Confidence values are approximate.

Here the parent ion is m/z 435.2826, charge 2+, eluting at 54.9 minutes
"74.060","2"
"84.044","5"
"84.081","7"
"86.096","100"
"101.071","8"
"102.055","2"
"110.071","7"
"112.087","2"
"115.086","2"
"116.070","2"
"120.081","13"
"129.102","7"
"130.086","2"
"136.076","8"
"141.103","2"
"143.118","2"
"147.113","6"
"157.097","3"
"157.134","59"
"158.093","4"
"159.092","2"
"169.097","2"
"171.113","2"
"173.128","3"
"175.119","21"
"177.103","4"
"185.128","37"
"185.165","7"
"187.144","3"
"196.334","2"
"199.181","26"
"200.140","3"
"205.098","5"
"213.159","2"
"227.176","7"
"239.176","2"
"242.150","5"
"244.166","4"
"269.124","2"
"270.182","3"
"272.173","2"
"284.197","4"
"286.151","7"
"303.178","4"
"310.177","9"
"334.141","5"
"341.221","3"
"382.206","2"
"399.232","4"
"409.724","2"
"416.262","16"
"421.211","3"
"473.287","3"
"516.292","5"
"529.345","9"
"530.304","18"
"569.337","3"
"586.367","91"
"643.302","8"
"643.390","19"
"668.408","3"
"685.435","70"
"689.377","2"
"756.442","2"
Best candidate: ALVGILQR (prob. 0.99)
PTMs: none
Monoisotopic mass: 868.5494 Da
Precursor mass error: +1.4 ppm
Cleavages seen: 6 of 7
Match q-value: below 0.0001
Protein: SAC3/GANP/THP3 conserved domain-containing protein (TGME49_211700, A0A125YXH3)
Taxon: Toxoplasma gondii
Fragment matches:
175.119 → y(1)
303.178 → y(2)
416.262 → y(3)
529.345 → y(4)
586.367 → y(5)
685.435 → y(6)
185.128 → b(2)
284.197 → b(3)
341.221 → b(4)
158.093 → y(1)-NH3
286.151 → y(2)-NH3
399.232 → y(3)-NH3
569.337 → y(5)-NH3
668.408 → y(6)-NH3
157.134 → a(2)
129.102 → internal VG-CO
143.118 → internal GI-CO
157.097 → internal VG
171.113 → internal GI
185.165 → internal LV-CO
199.181 → internal IL-CO
213.159 → internal LV
227.176 → internal IL
242.150 → internal LQ
270.182 → internal LVG
84.044 → imm(Q-NH3)
86.096 → imm(L/I)
101.071 → imm(Q)
112.087 → imm(R-NH3)

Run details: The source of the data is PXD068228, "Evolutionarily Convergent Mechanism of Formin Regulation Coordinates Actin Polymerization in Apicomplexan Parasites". Source organism: Toxoplasma gondii ME49. Conditions of this sample: strain: ME49; extract: in-gel tryptic digest. Enzyme: trypsin. Instrument for these spectra: Orbitrap Eclipse.